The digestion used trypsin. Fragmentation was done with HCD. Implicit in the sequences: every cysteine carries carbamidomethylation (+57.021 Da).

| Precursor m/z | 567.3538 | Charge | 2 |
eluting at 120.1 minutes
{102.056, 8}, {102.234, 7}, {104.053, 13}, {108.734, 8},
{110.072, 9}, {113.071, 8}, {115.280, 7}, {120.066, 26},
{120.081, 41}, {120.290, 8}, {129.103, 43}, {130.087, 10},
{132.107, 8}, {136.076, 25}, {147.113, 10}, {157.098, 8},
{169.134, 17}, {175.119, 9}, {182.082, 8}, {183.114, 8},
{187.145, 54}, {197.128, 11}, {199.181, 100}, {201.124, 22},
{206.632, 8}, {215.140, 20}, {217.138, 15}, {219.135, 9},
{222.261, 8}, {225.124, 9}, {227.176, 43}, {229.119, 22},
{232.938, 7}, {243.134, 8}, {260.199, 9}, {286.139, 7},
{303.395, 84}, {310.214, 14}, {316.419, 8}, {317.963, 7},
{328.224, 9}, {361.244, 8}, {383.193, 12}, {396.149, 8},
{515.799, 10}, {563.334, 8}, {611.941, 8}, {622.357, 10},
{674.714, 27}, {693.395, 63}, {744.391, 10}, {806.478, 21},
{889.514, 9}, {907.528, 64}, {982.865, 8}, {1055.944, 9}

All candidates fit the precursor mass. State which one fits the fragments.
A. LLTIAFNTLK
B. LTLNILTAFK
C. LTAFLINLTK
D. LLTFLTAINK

A, i.e. LLTIAFNTLK. Matches (b and y ions) = 9 for A, 4 for B, 3 for C and 5 for D.

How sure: 99%
Peak labels: 147.113 [y1]; 260.199 [y2]; 361.244 [y3]; 622.357 [y5]; 693.395 [y6]; 806.478 [y7]; 907.528 [y8]; 227.176 [b2]; 328.224 [b3]; 129.103 [y1-H2O]; 130.087 [y1-NH3]; 889.514 [y8-H2O]; 310.214 [b3-H2O]; 199.181 [a2]; 120.081 [immonium F]